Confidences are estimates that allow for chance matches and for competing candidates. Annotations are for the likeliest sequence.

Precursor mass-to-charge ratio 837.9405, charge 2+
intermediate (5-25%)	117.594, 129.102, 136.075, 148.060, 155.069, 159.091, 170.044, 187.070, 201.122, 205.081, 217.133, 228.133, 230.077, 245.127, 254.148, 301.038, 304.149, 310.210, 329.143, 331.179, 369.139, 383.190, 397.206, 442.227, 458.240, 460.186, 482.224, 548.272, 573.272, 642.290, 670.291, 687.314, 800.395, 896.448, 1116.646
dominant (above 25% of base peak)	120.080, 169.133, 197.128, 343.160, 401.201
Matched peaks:
148.060 → y1
205.081 → y2
304.149 → y3
401.201 → y4
548.272 → y5
228.133 → b2
343.160 → b3
442.227 → b4
573.272 → b5
687.314 → b7
800.395 → b8
187.070 → y2-H2O
383.190 → y4-H2O
896.448 → b9-NH3
169.133 → internal PV-CO
197.128 → internal PV
217.133 → internal FP-CO
230.077 → internal ND
245.127 → internal FP
254.148 → internal PVG
329.143 → internal NDV
460.186 → internal NDVM
120.080 → imm(F)
Possible peptides:
  LNDVMGGIIITFPVGE [99%]
Mods: none
Share of listed intensity explained: 80%
Backbone bonds with an ion: 11 of 15
From protein: Tll0287-like domain-containing protein (NITMOv2_1038, A0A0K2G9E0)

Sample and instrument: Organism of origin: Nitrospira moscoviensis. Experimental condition: run type: fraction series; strain: M-1; genome: NZ_CP011801.1; material: cells; medium: NOB mineral salts medium with nitrite; setting: membrane bioreactor, steady state; extract: soluble protein fraction, high pH reversed-phase fractionated; fraction: high pH fraction 7. Proteins were subjected to digestion with trypsin. The instrument used was Q Exactive.